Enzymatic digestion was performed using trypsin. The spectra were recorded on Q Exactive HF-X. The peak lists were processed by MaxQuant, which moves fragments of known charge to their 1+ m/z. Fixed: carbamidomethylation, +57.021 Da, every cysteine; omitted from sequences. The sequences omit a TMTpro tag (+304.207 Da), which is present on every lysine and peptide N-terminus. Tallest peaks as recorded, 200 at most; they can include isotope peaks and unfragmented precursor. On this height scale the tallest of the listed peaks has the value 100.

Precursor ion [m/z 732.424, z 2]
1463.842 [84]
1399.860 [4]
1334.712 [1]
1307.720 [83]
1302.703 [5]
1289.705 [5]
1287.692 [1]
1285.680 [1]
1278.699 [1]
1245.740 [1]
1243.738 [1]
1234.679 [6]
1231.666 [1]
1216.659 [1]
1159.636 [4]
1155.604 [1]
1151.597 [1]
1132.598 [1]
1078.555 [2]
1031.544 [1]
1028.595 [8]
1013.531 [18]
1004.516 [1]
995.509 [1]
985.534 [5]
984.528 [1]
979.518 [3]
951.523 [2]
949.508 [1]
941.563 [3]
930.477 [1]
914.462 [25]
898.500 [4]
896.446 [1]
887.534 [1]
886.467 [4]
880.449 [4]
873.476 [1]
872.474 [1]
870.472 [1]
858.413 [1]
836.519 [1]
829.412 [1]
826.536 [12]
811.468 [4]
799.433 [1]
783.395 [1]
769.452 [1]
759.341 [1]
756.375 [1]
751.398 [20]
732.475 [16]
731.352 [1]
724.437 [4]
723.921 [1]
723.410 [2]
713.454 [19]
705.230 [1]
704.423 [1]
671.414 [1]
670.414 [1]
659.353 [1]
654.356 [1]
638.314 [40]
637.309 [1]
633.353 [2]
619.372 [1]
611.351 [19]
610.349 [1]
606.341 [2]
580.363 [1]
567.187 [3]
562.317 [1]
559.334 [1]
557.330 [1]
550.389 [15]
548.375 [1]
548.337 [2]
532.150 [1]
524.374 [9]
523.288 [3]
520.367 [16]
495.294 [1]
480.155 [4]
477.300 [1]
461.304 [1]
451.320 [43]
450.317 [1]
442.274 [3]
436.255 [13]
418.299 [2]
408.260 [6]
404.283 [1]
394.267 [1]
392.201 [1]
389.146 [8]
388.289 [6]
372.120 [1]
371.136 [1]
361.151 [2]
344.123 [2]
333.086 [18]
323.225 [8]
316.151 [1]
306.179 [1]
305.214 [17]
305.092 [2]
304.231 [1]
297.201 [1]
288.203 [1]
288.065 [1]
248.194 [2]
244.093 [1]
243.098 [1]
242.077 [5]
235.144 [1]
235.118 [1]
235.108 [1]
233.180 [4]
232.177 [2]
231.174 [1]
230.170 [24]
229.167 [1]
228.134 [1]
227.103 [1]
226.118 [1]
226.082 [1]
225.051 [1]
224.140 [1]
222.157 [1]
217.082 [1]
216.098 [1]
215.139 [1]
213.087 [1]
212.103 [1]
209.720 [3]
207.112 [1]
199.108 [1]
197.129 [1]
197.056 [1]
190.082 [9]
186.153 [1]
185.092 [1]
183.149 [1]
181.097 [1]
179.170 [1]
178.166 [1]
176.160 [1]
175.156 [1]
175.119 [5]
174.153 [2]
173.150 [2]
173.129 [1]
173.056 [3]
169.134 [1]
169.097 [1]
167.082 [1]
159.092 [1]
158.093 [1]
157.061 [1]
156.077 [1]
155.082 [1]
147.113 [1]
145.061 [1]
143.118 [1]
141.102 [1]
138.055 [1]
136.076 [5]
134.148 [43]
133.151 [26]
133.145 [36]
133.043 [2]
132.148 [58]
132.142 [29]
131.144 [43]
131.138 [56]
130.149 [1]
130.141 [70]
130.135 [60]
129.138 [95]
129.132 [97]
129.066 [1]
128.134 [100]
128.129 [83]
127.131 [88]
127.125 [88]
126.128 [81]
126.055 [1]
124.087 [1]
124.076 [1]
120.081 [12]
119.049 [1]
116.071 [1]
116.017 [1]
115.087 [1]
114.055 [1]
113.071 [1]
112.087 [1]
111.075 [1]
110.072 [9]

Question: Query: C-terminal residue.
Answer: Lysine, symbol K.

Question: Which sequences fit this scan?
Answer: MSDIYVK, high, 99%

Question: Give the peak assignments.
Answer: 126.128 reporter ion; 127.125 reporter ion; 127.131 reporter ion; 128.129 reporter ion; 128.134 reporter ion; 129.132 reporter ion; 129.138 reporter ion; 130.135 reporter ion; 130.141 reporter ion; 130.149 reporter ion; 131.138 reporter ion; 131.144 reporter ion; 132.142 reporter ion; 132.148 reporter ion; 133.145 reporter ion; 133.151 reporter ion; 134.148 reporter ion; 136.076 imm Y; 305.214 intact tag; 316.151 SDI internal; 408.260 a1+; 436.255 b1+; 451.320 y1+; 495.294 a2+; 523.288 b2+; 550.389 y2+; 638.314 b3+; 713.454 y3+; 723.410 a4+; 751.398 b4+; 826.536 y4+; 886.467 a5+; 896.446 b5-H2O+; 914.462 b5+; 941.563 y5+; 985.534 a6+; 1013.531 b6+; 1028.595 y6+; 1463.842 precursor+

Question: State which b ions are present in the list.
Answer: b1, b2, b3, b4, b5 and b6.